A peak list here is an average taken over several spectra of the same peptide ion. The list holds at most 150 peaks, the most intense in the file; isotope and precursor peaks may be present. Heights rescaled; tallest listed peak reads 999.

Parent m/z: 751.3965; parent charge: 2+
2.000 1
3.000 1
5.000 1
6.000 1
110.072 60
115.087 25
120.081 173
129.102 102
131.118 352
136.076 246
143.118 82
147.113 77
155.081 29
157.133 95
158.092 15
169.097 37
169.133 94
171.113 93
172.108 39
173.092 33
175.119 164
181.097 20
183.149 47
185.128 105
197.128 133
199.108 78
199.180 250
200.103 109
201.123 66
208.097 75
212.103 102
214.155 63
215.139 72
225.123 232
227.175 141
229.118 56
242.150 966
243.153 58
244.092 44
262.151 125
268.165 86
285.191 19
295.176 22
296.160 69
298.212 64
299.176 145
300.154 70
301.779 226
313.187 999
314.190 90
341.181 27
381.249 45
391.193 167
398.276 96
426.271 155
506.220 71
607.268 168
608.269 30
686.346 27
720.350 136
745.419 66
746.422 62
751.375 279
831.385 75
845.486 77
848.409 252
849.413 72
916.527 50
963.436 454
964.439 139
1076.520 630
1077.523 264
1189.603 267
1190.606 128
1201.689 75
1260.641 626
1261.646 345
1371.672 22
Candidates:
  IQAILDQLTDESR [99%]
Modifications: none; Chemical formula: C63H108N18O24; Organism: Escherichia coli
Fragment assignments: 157.133 internal AI-CO, 158.092 y1-NH3, 172.108 internal QA-CO, 175.119 y1, 185.128 internal AI, 197.128 internal LT-H2O, 199.180 internal IL-CO, 200.103 internal QA, 201.123 internal LD-CO, 214.155 a2, 215.139 internal LT, 225.123 b2-NH3, 227.175 internal IL, 229.118 internal LD, 242.150 b2, 243.153 b2 isotope, 244.092 internal DQ, 262.151 y2, 285.191 a3, 295.176 b3-H2O, 296.160 b3-NH3, 298.212 internal AIL, 313.187 b3, 314.190 b3 isotope, 391.193 y3, 398.276 a4, 426.271 b4, 506.220 y4, 607.268 y5, 608.269 y5 isotope, 686.346 y12-NH3++, 720.350 y6, 831.385 y7-NH3, 848.409 y7, 849.413 y7 isotope, 963.436 y8, 964.439 y8 isotope, 1076.520 y9, 1077.523 y9 isotope, 1189.603 y10, 1190.606 y10 isotope, 1260.641 y11, 1261.646 y11 isotope, 1371.672 y12-NH3

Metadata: The sample was prepared from Escherichia coli. Fragmentation type: HCD.